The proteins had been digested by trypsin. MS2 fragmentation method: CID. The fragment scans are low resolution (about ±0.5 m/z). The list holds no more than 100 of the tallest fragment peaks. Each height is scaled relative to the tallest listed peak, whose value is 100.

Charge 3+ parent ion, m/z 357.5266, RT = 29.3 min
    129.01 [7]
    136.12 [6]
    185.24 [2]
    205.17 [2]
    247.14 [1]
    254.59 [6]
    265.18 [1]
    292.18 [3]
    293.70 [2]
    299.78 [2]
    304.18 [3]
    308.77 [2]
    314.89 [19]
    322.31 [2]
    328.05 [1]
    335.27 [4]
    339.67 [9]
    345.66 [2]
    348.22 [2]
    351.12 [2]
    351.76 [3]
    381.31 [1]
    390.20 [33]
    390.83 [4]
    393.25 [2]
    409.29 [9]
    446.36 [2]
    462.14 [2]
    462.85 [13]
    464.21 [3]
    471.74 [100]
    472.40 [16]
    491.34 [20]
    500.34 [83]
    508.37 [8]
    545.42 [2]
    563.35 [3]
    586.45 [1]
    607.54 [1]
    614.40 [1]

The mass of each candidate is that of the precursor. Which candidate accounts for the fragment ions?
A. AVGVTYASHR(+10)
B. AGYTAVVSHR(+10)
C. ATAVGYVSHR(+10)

Answer: B, AGYTAVVSHR(+10).

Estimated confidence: very strong, 99%
Fragment ions: 322.31: y2, 409.29: y3, 508.37: y4, 339.67: y6^2, 390.20: y7^2, 471.74: y8^2, 314.89: y8^3, 500.34: y9^2, 129.01: b2, 292.18: b3, 464.21: b5, 563.35: b6, 462.85: y8-H2O^2, 545.42: b6-H2O, 491.34: y4-NH3 or y9-H2O^2, 136.12: imm Y